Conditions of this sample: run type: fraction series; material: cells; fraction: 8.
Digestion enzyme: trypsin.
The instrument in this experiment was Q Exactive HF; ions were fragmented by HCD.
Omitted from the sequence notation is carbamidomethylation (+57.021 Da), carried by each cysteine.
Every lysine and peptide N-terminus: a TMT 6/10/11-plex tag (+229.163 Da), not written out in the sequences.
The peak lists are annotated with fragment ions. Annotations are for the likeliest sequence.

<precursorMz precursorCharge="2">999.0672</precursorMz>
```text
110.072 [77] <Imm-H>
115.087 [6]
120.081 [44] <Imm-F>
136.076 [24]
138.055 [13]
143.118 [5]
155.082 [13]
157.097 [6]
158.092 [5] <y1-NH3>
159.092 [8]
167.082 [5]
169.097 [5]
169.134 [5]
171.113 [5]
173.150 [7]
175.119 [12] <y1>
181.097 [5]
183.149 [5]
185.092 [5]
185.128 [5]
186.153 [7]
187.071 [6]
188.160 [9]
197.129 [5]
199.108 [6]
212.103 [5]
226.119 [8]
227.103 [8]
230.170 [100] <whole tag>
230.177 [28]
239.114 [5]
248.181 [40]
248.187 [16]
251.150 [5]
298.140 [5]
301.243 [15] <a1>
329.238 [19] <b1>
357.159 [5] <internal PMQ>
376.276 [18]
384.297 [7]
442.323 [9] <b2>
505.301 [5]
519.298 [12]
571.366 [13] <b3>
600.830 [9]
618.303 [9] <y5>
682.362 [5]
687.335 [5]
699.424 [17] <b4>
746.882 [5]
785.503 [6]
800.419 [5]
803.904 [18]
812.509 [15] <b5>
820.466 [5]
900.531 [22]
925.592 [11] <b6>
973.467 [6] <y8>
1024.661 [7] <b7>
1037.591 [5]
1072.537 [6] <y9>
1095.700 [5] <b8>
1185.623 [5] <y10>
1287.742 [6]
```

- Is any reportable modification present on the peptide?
  No, nothing to report.

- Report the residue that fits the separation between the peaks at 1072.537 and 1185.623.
  Spacing 113.086 -> leucine or isoleucine (L/I), residue mass 113.084.

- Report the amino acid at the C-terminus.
  Arginine (R)

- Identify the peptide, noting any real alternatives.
  VLEQLIVAHFPMQSR [0.99]

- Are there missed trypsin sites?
  None were missed.

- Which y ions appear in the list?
  y1, y5, y8, y9 and y10.